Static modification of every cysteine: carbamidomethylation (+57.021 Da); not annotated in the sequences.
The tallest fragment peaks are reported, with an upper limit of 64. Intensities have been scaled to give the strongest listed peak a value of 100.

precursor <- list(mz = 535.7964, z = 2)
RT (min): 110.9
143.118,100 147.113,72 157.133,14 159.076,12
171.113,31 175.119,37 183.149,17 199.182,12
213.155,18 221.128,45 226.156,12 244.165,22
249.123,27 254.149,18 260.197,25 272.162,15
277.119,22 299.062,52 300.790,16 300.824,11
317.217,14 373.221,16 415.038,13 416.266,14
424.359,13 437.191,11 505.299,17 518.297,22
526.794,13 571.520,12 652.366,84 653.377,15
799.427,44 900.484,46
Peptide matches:
1. GLTFFSTGLK - 99%
Modified residues: none | Error: -2.4 ppm | Explained intensity: 64% | Backbone bonds with an ion: 7 of 9 | Source protein: Serum paraoxonase/arylesterase 1 (Pon1, P55159) | Protein positions: 61-70 | Taxon: Rattus norvegicus | Observed mass: 1069.578 Da | Order not fixed by the main ion series: G1-L2, S6-T7
Labelled peaks: 147.11 = y1; 260.20 = y2; 317.22 = y3; 505.30 = y5; 652.37 = y6; 799.43 = y7; 900.48 = y8; 171.11 = b2; 272.16 = b3; 254.15 = b3-H2O; 143.12 = a2; 244.17 = a3; 526.79 = parent-H2O 2+; 159.08 = int TG; 221.13 = int TF-CO; 249.12 = int TF

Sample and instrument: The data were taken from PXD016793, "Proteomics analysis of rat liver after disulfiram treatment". The sample was obtained from Rattus norvegicus. The sample: strain: Sprague-Dawley; material: liver; treatment: disulfiram; dose: 100 mg/kg body weight; medium: standard diet; time: 12 weeks. The proteins were cleaved with trypsin. These are HCD spectra acquired on Q Exactive.